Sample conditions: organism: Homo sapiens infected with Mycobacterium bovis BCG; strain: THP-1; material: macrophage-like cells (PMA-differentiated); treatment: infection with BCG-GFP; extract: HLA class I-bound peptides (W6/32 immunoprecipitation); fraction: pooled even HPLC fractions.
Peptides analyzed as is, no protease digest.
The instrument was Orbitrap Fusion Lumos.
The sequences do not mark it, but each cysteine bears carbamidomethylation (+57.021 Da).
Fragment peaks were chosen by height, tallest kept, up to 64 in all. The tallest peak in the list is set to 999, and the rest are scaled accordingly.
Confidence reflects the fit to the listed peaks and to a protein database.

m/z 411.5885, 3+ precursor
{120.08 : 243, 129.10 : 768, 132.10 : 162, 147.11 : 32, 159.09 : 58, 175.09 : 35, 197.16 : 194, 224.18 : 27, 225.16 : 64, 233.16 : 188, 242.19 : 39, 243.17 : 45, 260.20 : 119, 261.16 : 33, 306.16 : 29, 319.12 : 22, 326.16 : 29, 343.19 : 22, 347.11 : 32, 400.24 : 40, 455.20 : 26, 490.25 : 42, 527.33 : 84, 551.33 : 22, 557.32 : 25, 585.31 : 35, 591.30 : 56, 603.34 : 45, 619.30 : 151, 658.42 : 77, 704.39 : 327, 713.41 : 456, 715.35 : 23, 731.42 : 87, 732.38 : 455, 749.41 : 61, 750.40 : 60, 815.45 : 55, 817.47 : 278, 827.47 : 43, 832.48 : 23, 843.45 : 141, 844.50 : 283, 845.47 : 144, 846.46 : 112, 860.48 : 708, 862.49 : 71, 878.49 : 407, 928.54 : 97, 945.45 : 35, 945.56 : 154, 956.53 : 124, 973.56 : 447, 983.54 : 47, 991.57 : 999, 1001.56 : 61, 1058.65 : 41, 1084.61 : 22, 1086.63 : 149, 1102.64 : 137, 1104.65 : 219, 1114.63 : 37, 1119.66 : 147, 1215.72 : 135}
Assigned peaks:
ion	m/z
y7	991.57
b6	860.48
b7	973.56
y6	844.50
imm F	120.08
y8	1104.65
int. LF-CO	233.16
y1	132.10
a7	945.56
int. FWRE	619.30
b6-NH3	843.45
b7-NH3	956.53
y2	260.20
int. RELK	527.33
y5	658.42
b2-NH3	225.16
imm W	159.09
y2-NH3	243.17
int. LFWR	603.34
y6-NH3	827.47
int. FWR	490.25
b2	242.19
int. WREL	585.31
int. LF	261.16
b2-H2O	224.18
b4-H2O	557.32
a6	832.48
b8²⁺	551.33
int. WR	343.19
Proposed peptides: {"KLFWRELKL": "99%"}
Mods: none | Chemical formula: C61H97N15O12 | Theoretical neutral mass: 1231.7441 Da | Backbone bonds with an ion: 7 of 8 | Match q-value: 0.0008 | From protein: FH1/FH2 domain-containing protein 1 (FHOD1, Q9Y613) | Position in protein: 628-636